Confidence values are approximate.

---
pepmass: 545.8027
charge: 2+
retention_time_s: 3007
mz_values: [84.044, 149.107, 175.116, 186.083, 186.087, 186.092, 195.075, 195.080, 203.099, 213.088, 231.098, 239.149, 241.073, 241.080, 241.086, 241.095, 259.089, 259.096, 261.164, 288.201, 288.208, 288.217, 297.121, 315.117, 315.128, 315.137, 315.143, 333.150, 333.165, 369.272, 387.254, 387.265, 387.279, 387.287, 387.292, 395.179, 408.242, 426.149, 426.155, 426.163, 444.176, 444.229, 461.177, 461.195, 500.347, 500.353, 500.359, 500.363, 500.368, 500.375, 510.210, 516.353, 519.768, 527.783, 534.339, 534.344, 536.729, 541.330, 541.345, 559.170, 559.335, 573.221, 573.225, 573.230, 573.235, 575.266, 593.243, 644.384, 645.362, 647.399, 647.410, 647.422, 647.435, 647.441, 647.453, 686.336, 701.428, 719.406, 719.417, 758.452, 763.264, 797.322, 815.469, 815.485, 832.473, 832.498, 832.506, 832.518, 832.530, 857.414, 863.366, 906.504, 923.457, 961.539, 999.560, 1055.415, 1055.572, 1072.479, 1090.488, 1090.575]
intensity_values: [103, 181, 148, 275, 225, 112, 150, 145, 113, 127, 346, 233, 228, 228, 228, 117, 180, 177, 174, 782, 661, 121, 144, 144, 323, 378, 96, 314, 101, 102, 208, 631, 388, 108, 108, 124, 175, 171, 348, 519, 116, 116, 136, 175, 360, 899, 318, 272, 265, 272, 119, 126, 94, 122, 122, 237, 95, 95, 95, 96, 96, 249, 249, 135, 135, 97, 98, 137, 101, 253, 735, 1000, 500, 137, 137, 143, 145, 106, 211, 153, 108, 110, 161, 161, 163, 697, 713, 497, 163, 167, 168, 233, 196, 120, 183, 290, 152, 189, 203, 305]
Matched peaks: 288.201 is y(2) +RI | 387.265 is y(3) +V | 500.353 is y(4) +L | 647.422 is y(5) +F | 832.506 is y(7) +GQ | 961.539 is y(8) +E | 259.089 is b(2) +EE | 444.176 is b(4) +GQ | 758.452 is y(6)-NH3 | 815.485 is y(7)-NH3 | 408.242 is y(7)-NH3^2 | 241.080 is b(2)-H2O | 426.163 is b(4)-H2O | 573.230 is b(5)-H2O | 231.098 is a(2) | 315.128 is internal EGQ | 84.044 is imm E-H2O
Peptide matches: {"EEGQFLVRI": 0.99}
PTMs: none | Precursor error: +8.2 ppm | Bonds covered: 6 of 8 | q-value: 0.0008 | Protein: Guanylate cyclase soluble subunit beta-1 (GUCY1B1, Q02153) | Stretches of unproven order: G3-Q4, R8-I9

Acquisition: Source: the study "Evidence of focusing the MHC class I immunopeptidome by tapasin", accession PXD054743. The analysed material came from Homo sapiens. Conditions of this sample: strain: LCL 721.220; material: B-lymphoblast cell line; genotype: HLA-B*44:05 with tapasin; extract: MHC class I immunoaffinity purified peptides, acid eluted; fraction: 4. Which protease was used? None; the peptides were measured undigested. Spectrometer: TripleTOF 5600.